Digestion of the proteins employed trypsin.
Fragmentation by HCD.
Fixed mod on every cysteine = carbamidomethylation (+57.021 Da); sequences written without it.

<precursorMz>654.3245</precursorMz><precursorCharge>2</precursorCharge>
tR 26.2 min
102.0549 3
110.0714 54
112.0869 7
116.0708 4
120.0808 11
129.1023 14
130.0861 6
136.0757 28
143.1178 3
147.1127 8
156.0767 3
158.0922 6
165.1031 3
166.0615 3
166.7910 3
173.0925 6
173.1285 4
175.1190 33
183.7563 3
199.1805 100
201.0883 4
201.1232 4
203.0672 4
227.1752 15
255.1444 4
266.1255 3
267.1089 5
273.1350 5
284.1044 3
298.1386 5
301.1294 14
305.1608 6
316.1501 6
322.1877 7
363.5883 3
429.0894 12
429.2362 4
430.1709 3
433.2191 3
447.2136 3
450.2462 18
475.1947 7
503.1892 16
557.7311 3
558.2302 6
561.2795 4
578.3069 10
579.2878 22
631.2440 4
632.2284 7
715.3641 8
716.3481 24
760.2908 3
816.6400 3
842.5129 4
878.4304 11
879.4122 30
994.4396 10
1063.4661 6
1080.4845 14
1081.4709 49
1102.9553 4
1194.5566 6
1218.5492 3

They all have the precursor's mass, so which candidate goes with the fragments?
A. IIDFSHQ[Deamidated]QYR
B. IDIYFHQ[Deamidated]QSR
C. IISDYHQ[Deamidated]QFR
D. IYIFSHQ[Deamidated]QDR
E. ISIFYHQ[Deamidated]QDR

Select C (IISDYHQ[Deamidated]QFR). Matches (b and y ions) = 4 for A, 2 for B, 11 for C, 2 for D and 4 for E.

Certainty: near certain
Marked peaks: 110.0714 is H immonium; 112.0869 is R-NH3 immonium; 120.0808 is F immonium; 136.0757 is Y immonium; 158.0922 is y1-NH3; 173.1285 is internal-IS-CO; 175.1190 is y1; 199.1805 is a2; 201.1232 is internal-IS; 203.0672 is internal-SD; 227.1752 is b2; 267.1089 is internal-HQ[Deamidated]; 273.1350 is internal-YH-CO; 298.1386 is internal-ISD-H2O; 301.1294 is internal-YH; 305.1608 is y2-NH3; 316.1501 is internal-ISD; 322.1877 is y2; 429.2362 is b4; 430.1709 is internal-YHQ[Deamidated]; 433.2191 is y3-NH3; 450.2462 is y3; 503.1892 is internal-SDYH; 558.2302 is internal-YHQ[Deamidated]Q; 561.2795 is y4-H2O; 579.2878 is y4; 716.3481 is y5; 879.4122 is y6; 994.4396 is y7; 1063.4661 is y8-H2O; 1081.4709 is y8; 1194.5566 is y9